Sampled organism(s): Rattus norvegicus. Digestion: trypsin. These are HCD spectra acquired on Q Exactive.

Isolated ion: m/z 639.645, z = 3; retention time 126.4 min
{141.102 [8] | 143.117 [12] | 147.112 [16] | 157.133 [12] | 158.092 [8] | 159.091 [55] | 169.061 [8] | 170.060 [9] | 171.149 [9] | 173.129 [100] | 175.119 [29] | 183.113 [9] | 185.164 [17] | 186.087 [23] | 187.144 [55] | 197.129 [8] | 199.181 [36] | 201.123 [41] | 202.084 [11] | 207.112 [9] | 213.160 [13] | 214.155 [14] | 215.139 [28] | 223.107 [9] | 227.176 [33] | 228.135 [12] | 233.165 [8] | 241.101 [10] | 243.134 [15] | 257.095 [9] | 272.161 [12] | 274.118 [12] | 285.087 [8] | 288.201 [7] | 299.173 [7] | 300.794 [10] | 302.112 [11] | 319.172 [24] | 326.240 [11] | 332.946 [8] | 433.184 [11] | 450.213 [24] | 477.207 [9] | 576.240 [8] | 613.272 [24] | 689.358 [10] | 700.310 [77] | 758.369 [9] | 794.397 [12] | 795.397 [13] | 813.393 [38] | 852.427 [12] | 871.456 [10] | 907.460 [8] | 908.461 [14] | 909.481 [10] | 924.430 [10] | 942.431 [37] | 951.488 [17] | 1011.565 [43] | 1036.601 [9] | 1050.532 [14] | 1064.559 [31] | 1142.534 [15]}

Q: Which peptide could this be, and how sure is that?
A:
* GQNSFQISLEISYMGSR 99%

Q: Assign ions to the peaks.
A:
* 158.09 = a2+
* 169.06 = b2-NH3+
* 175.12 = y1+
* 186.09 = b2+
* 319.17 = y3+
* 433.18 = y4-NH3+
* 450.21 = y4+
* 477.21 = int. QNSF
* 613.27 = y5+
* 700.31 = y6+
* 813.39 = y7+
* 924.43 = y8-H2O+
* 942.43 = y8+

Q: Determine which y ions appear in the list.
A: y1, y3, y4, y5, y6, y7 and y8.